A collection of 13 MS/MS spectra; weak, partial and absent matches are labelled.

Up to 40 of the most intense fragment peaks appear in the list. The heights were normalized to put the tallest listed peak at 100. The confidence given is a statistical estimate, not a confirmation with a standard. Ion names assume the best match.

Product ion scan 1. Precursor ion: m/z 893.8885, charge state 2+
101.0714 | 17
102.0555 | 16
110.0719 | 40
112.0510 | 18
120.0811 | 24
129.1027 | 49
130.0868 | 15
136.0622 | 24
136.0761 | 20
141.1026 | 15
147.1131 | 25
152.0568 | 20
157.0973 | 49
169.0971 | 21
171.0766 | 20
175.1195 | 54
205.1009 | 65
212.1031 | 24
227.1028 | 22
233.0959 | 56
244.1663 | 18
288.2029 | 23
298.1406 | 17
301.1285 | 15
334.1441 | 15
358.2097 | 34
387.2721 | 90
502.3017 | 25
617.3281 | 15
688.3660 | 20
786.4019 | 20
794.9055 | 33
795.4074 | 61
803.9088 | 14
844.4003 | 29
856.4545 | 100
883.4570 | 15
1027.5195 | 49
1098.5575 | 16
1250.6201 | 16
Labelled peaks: y3 +LRV (387.2721), y4 +D (502.3017), y5 +D (617.3281), y6 +A (688.3660), y8 +PA (856.4545), y10 +GN (1027.5195), y11 +A (1098.5575), b2 +TM (233.0959), b3 +T (334.1441), a2 (205.1009)
Putative peptide: TMTS(ph)STAGNPAADDLRV 0.50; else TMTSS(ph)TAGNPAADDLRV 0.40; else TMTSST(ph)AGNPAADDLRV 0.10
Too few site-determining ions to place the modification firmly.

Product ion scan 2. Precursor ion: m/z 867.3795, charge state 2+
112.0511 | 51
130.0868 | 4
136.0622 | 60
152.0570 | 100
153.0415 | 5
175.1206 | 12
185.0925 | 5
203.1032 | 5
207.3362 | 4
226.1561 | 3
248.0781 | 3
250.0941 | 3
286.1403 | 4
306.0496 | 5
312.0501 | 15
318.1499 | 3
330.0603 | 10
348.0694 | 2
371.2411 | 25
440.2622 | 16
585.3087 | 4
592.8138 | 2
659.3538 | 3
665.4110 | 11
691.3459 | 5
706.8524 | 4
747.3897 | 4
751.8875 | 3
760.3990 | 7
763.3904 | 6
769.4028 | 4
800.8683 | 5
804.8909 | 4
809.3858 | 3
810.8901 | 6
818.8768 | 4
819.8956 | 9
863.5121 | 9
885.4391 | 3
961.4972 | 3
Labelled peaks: y1 +R (175.1206), y3 +PV (371.2411), y6 +PKS(ph) (763.3904), y8 +PT (961.4972), b2 +TT (203.1032), y4-H3PO4 (440.2622), y6-H3PO4 (665.4110), y8-H3PO4 (863.5121), b2-H2O (185.0925), b3-H2O (286.1403)
Putative peptide: TTTSNTS(ph)PTPKS(ph)PVR 0.35; else TTT(ph)SNTSPTPKS(ph)PVR 0.15; else TTTS(ph)NTSPTPKS(ph)PVR 0.15; else TTTSNT(ph)SPTPKS(ph)PVR 0.15
Too few site-determining ions to place the modification firmly.

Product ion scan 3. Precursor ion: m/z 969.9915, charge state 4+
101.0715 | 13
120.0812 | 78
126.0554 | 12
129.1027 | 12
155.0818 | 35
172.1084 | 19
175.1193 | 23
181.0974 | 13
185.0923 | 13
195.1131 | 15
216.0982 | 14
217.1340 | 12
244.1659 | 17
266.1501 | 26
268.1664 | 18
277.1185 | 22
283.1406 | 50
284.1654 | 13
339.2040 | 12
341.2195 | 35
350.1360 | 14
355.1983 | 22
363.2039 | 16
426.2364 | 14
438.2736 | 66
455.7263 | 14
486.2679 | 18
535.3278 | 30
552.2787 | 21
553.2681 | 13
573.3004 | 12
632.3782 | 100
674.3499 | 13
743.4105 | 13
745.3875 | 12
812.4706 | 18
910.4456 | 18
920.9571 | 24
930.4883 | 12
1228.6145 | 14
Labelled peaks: -
Putative peptide: not identified

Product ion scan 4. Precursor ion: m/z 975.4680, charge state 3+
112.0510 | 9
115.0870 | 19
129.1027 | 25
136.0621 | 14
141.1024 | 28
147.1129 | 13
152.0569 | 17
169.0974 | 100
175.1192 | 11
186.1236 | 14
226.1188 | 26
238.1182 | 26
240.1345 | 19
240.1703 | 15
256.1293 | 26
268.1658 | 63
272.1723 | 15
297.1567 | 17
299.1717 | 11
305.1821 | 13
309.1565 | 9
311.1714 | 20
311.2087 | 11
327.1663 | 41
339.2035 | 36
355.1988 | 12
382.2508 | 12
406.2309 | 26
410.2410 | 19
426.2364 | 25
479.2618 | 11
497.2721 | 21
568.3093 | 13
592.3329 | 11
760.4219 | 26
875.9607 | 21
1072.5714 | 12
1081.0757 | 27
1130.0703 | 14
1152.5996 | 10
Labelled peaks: -
Putative peptide: none found

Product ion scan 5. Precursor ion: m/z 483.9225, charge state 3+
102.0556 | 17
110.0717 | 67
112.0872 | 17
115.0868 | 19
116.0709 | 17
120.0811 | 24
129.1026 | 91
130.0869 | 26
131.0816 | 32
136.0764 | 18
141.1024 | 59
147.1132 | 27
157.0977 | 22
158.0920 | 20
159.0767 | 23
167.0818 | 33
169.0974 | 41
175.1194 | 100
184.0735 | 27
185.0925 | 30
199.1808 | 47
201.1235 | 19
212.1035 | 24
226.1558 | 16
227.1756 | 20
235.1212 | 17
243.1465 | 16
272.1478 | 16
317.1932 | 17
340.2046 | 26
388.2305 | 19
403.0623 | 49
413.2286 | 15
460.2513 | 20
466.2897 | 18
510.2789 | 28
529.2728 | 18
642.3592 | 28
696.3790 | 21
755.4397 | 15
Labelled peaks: -
Putative peptide: unidentified

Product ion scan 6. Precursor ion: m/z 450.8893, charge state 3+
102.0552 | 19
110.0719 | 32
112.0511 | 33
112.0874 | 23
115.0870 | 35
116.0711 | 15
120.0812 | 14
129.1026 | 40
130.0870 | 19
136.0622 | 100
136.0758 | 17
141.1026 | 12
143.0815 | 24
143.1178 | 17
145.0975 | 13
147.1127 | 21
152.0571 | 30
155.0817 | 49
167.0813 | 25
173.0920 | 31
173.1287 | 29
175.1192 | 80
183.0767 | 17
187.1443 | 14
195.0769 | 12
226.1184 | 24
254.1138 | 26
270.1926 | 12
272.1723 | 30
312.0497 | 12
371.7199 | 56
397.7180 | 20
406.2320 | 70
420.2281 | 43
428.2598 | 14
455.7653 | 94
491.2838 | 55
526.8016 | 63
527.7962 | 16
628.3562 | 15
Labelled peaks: y1 +R (175.1192), y6++ (371.7199), y5-NH3 (628.3562), y7-H3PO4++ (406.2320), y8-H3PO4++ (455.7653), y9-H3PO4++ (491.2838), y10-H3PO4++ (526.8016), b2-H2O (183.0767), b3-H2O (254.1138), a1 (102.0552), a2 (173.0920), AA-CO internal (115.0870), AA internal (143.0815), R-NH3 immonium (112.0874)
Putative peptide: EAAAVS(ph)PSLNRR 0.99

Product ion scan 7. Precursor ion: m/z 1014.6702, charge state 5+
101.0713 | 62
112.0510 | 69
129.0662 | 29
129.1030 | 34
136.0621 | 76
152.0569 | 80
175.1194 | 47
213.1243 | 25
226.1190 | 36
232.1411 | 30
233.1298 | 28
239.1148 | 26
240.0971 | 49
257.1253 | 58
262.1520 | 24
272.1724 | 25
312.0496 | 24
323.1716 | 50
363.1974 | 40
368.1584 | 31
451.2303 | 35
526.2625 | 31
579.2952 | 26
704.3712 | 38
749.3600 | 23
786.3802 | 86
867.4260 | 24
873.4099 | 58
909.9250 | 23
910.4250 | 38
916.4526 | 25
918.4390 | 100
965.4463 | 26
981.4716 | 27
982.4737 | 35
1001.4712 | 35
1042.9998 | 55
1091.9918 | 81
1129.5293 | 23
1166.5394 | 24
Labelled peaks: -
Putative peptide: unknown

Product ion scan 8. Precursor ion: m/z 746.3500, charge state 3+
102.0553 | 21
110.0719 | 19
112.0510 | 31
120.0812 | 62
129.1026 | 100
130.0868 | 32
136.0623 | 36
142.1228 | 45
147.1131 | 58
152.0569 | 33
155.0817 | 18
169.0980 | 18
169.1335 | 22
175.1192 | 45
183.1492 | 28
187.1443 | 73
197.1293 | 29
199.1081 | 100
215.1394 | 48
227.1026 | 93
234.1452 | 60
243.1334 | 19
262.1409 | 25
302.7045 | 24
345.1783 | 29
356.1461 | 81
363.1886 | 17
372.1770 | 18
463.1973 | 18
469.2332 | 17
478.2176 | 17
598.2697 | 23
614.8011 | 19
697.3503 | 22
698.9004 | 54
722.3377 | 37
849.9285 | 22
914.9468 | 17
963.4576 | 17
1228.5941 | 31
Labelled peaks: y1 +K (147.1131), y2 +S (234.1452), y3 +E (363.1886), y4 +D (478.2176), y6 +PF (722.3377), b2 +IT (215.1394), y1-H2O (129.1026), y1-NH3 (130.0868), y3-H2O (345.1783), y11-H3PO4 (1228.5941), y11-H3PO4++ (614.8011), y15-H3PO4++ (849.9285), b2-H2O (197.1293), a2 (187.1443), PEE internal (356.1461), EEI internal (372.1770), PEEI internal (469.2332), PEEIE internal (598.2697), PEEIEV internal (697.3503), E immonium (102.0553), F immonium (120.0812)
Putative peptide: ITPEEIEVPRSPS(ph)PFDESK 0.60; else ITPEEIEVPRS(ph)PSPFDESK 0.35
Too few site-determining ions to place the modification firmly.

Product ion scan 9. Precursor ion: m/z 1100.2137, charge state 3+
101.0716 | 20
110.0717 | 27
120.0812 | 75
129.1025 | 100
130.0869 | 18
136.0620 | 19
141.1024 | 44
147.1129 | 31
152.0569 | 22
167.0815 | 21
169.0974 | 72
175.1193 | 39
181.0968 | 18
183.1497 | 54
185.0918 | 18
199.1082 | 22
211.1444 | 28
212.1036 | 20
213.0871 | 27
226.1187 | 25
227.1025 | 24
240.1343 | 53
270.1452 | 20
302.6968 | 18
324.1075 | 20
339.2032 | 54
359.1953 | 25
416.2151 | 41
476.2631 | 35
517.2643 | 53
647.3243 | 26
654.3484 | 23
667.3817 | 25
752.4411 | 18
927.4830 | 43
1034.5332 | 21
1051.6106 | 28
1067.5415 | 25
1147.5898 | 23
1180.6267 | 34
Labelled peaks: -
Putative peptide: unknown

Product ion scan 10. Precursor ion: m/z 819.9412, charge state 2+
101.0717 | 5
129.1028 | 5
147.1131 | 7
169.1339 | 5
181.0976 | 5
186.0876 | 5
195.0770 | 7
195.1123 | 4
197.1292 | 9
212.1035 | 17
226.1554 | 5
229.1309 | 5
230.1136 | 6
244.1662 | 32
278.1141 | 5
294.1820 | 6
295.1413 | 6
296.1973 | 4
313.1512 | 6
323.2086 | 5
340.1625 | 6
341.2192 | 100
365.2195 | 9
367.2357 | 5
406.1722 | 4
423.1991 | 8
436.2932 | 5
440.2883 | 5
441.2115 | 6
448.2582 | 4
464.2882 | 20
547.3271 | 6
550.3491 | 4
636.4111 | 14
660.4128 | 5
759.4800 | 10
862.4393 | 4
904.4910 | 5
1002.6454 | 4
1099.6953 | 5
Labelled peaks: -
Putative peptide: no peptide assigned

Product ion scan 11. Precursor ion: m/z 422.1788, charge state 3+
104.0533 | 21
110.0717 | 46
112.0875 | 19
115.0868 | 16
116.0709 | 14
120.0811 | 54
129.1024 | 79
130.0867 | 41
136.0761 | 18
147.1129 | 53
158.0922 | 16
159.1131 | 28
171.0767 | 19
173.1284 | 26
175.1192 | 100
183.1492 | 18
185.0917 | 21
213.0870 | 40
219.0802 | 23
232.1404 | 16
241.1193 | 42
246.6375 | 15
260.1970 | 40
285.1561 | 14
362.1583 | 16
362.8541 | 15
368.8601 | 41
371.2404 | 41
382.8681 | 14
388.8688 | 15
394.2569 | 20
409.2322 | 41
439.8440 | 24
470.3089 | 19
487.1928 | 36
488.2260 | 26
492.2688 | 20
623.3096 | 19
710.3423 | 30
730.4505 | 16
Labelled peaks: y1 +R (175.1192), y3 +PH (409.2322), y1-NH3 (158.0922), y4-H3PO4 (492.2688), y4-H3PO4++ (246.6375), y5-H3PO4 (623.3096), y6-H3PO4 (710.3423), a2 (183.1492), M immonium (104.0533), H immonium (110.0717), R-NH3 immonium (112.0875)
Putative peptide: LPDMSMT(ph)PHR 0.99

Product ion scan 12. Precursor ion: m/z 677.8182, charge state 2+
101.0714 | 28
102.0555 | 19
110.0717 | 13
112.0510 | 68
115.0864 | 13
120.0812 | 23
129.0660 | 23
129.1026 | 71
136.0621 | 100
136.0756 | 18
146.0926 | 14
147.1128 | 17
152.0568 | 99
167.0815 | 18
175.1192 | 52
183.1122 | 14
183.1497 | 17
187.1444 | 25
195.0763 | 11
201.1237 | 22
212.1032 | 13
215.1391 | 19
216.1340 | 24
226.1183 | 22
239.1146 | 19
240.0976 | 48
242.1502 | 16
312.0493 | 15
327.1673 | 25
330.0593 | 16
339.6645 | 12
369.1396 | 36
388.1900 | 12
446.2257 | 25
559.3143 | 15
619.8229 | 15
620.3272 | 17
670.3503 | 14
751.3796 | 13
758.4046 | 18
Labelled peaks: y1 +K (147.1128), y1-H2O (129.1026), y2-H3PO4 (216.1340), y4-H3PO4 (446.2257), y5-H3PO4 (559.3143), y7-H3PO4 (758.4046), b2-H2O (239.1146), b2-NH3 (240.0976), b3-NH3 (369.1396), a1 (101.0714), E immonium (102.0555)
Putative peptide: QQELAQLTES(ph)K 0.90; else QQELAQLT(ph)ESK 0.05
Too few site-determining ions to place the modification firmly.

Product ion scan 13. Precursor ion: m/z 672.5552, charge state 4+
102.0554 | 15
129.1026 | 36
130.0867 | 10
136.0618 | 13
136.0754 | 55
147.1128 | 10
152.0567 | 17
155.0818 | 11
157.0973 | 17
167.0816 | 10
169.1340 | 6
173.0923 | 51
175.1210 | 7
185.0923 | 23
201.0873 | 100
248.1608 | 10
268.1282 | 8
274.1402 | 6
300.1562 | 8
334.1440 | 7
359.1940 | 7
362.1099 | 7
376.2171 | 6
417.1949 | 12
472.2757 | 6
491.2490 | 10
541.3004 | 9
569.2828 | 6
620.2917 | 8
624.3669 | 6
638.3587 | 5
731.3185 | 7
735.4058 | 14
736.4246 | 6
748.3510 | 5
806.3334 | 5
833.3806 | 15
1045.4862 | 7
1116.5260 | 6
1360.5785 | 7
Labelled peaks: -
Putative peptide: none found

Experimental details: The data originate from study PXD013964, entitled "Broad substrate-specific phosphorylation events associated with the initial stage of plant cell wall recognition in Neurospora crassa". Sample origin: Neurospora crassa. Data were collected on Q Exactive.